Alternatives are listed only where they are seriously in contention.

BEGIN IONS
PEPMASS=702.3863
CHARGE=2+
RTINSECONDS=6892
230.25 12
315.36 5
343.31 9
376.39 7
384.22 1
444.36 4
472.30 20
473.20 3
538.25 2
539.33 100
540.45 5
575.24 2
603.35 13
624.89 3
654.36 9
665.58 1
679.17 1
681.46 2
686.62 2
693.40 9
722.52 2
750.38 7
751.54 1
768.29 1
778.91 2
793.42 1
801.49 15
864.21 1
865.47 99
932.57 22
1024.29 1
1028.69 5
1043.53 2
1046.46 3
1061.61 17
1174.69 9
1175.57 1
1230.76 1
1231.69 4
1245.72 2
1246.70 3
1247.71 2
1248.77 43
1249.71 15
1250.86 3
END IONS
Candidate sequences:
1. [TMT6plex]-LEMFDYK[TMT6plex], 99%
PTMs: a TMT 6/10/11-plex tag on the N-terminus and a TMT 6/10/11-plex tag on K7
Elemental formula: C60[13C]8H104N10[15N]2O17S
Precursor mass error: +0.6 ppm
Intensity explained: 75%
Species: Paratrimastix pyriformis
Order not fixed by the main ion series: none
Ion assignments:
* 539.33 = y2
* 865.47 = b5
* 932.57 = y5
* 472.30 = b2
* 1061.61 = y6
* 801.49 = y4
* 603.35 = b3
* 654.36 = y3
* 693.40 = precursor-H2O 2+
* 343.31 = b1
* 376.39 = y1
* 750.38 = b4
* 1028.69 = b6
* 540.45 = y2 13C
* 315.36 = a1
* 444.36 = a2
* 473.20 = b2 13C
* 1043.53 = y6-H2O
* 575.24 = a3
* 751.54 = b4 13C

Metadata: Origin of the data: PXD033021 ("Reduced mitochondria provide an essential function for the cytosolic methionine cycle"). Material from Paratrimastix pyriformis was analysed. Experimental condition: material: cells; tmt channels: differential centrifugation subcellular fractions (LOPIT). The proteins had been digested by trypsin. For these measurements the instrument was Orbitrap Fusion and fragmentation was done by CID. Expect fragment mass errors of up to 0.5 m/z.